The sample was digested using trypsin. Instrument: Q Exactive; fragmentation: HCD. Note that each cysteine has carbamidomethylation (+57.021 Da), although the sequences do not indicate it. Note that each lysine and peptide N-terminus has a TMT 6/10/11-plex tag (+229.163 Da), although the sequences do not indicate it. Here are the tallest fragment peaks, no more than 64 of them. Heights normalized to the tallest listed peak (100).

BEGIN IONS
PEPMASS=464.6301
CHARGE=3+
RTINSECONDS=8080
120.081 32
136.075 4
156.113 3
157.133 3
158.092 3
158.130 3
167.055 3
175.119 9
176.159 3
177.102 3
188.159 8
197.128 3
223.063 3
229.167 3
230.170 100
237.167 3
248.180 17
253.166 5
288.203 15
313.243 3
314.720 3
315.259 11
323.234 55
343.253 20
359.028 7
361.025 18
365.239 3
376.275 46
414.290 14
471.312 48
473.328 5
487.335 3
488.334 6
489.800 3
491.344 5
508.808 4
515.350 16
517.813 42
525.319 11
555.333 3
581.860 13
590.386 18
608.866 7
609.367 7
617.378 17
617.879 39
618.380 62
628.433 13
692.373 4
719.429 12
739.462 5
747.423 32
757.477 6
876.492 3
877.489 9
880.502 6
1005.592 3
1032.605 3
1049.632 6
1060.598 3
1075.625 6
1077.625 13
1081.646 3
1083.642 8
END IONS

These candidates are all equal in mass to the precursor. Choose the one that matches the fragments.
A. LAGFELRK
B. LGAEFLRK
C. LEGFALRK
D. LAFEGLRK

Option A: LAGFELRK.

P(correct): 0.99
What each peak is:
mz,ion
120.081,F immonium
230.170,intact tag
314.720,y3-17^2
315.259,a1
323.234,y3^2
343.253,b1
376.275,y1
414.290,b2
471.312,b3
489.800,y6^2
508.808,b7^2
515.350,y2-17
525.319,y7^2
590.386,a4
618.380,b4
628.433,y3-17
719.429,a5
747.423,b5
757.477,y4-17
1032.605,y7-17
1049.632,y7